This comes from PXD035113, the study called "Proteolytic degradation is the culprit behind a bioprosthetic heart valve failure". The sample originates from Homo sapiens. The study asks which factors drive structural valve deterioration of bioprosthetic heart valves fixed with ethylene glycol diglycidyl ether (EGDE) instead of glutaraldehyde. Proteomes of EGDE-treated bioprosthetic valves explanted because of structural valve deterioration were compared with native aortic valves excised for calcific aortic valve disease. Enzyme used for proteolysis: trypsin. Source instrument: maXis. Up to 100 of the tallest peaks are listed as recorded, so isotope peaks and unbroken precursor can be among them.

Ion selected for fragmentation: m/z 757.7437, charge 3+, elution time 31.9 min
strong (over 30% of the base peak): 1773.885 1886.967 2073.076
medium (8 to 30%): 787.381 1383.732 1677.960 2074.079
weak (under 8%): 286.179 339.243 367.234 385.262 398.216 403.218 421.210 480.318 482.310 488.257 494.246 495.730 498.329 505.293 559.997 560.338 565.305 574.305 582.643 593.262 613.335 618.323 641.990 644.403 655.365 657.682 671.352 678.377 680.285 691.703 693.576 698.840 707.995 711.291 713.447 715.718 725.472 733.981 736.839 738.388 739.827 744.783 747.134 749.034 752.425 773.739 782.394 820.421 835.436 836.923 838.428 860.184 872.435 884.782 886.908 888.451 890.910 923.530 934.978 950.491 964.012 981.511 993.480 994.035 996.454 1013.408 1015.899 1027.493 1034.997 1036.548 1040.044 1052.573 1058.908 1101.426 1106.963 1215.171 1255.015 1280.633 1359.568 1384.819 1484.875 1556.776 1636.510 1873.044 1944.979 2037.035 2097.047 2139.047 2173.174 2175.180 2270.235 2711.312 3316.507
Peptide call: VVSVLTVVH[+57.0215]QDWLNGKEYK, 70%; else something else, 30%
Precursor neutral mass: 2270.209 Da
Fragment ions: y6 738.39, y10 1280.63, y12++ 787.38, y13++ 836.92, y14 1773.89, y15 1886.97, y17 2073.08, b3 286.18, b5 498.33, b10++ 560.34, b17++ 981.51, y3-H2O 421.21, y12-NH3 1556.78, y15-H2O++ 934.98, b4-H2O 367.23, b5-H2O 480.32, b17-NH3 1944.98, y17 isotope 2074.08